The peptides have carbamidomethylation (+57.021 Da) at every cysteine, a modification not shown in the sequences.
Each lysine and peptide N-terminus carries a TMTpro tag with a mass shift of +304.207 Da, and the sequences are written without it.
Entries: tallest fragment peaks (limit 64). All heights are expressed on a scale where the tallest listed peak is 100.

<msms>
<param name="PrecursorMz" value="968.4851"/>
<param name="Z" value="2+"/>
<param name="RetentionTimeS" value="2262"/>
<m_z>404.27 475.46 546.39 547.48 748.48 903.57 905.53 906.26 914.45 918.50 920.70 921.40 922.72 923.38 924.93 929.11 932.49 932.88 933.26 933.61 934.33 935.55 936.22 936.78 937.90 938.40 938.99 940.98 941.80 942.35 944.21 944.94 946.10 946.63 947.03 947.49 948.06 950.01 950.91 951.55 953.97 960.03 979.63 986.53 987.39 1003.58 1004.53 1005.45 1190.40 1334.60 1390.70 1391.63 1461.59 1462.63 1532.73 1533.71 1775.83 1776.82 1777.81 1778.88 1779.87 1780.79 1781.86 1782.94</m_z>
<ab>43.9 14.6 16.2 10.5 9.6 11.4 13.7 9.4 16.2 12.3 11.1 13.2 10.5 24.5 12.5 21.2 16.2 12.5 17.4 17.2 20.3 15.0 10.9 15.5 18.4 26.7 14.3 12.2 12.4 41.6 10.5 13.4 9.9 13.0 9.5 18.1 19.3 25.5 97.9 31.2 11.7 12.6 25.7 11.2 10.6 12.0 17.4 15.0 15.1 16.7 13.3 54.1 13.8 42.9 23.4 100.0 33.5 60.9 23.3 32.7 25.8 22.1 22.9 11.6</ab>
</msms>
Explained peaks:
b1	404.27
b2	475.46
b3	546.39
y7	748.48
b8-H2O	914.45
b8	932.49
y10	933.26
b9-NH3 or y11-H2O	986.53
b9	1003.58
y11	1004.53
y16	1390.70
y17	1461.59
y18	1532.73
ID: VAAGGSGQAGGACGTSPAR
Certainty: very likely
Formula: C71[13C]7H131N25[15N]2O28S; Calculated monoisotopic mass: 1934.9553 Da; Precursor mass error: +0.2 ppm; Protein match: Alkaline serine exoprotease A (KY5_0516c, A0A291Q224); Residues: 287-305; Order not fixed by the main ion series: G4-Q8, G10-A12, C13-R19

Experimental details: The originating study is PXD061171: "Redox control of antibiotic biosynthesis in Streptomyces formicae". Biological source: Streptomyces formicae. Sample details: material: whole-cell biomass; medium: SFM agar; time: 5 days growth. The protein sample was treated with trypsin for digestion. Instrument used: Orbitrap Eclipse. Fragmentation used: CID. MS2 resolution: low (0.5 m/z tolerance).